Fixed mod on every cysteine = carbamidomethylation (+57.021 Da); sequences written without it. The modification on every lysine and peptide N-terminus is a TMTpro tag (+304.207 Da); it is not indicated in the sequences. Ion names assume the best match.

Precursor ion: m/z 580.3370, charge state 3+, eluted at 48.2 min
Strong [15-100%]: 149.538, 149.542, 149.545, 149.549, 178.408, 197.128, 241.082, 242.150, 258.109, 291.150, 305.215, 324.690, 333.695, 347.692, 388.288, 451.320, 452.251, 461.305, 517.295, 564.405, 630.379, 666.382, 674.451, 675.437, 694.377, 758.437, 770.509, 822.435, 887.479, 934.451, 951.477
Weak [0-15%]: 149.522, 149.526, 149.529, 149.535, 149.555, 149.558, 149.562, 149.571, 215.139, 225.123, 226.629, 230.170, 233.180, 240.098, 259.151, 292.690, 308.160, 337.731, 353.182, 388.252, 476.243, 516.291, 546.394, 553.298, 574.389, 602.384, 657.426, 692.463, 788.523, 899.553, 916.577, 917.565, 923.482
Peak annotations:
305.22 whole tag
451.32 y1
452.25 b1
517.30 b2-CH4SO
546.39 y2-H2O
553.30 a2
564.41 y2
630.38 b3-CH4SO
657.43 y3-H2O
666.38 a3
675.44 y3
694.38 b3
758.44 b4-CH4SO
770.51 y4-H2O
788.52 y4
822.44 b4
887.48 b5-CH4SO
899.55 y5-H2O
917.57 y5
923.48 a5
934.45 b5-NH3
951.48 b5
Best match: M(ox)ELQEIQ(-nh3)LK - unlikely; else M(ox)EIQEIQ(-nh3)LK - unlikely
These differ only by I and L, which have the same mass.

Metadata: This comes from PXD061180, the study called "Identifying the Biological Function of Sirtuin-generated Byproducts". The sample derives from Homo sapiens. Conditions of this sample: strain: HCT116; material: cell lysate; extract: soluble fraction after 48-58 °C heat gradient; multiplexed treatments: water control, O-acetyl-ADP-ribose, ADP-ribose, nicotinamide, NAD, AMP (1 mM each). Proteins were subjected to digestion with trypsin. These are HCD spectra acquired on Orbitrap Fusion Lumos.